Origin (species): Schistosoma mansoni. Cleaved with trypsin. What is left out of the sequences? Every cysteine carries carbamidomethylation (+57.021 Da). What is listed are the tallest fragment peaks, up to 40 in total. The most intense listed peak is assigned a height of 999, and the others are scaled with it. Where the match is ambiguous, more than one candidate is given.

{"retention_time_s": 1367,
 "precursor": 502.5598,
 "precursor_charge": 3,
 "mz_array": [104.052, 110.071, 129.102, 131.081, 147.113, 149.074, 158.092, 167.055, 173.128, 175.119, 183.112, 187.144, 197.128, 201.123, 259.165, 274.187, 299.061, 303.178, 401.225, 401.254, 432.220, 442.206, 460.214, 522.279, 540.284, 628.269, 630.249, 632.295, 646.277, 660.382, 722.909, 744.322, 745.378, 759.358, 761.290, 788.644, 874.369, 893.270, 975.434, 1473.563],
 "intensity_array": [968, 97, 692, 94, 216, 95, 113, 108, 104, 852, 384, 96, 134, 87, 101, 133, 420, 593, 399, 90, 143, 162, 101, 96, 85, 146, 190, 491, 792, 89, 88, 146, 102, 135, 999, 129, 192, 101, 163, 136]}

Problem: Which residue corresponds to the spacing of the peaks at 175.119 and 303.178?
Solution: Subtraction gives 128.059, which matches the residue mass of glutamine (Q) (128.059).

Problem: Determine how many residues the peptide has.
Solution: A total of 12 residues.

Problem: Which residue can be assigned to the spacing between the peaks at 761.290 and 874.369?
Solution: The separation is 113.079, consistent with leucine or isoleucine (L/I) at residue mass 113.084.

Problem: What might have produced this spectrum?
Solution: MQDRDDLEAEQR
Certainty: 99%
Runners-up: none in contention

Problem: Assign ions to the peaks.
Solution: 104.052 (immonium M) | 158.092 (y1-NH3) | 175.119 (y1) | 303.178 (y2) | 432.220 (y3) | 632.295 (y5) | 745.378 (y6) | 761.290 (b6) | 874.369 (b7) | 975.434 (y8)

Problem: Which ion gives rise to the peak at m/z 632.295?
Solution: The peak at m/z 632.295 comes from y5, that is, the last 5 residues (EAEQR), charge 1+.

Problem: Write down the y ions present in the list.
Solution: y1, y2, y3, y5, y6 and y8.

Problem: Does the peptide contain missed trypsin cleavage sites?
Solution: 1, located after R4.

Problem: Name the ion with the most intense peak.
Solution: m/z: 761.290 | Ion: b6 | Description: the first 6 residues (MQDRDD), charge 1+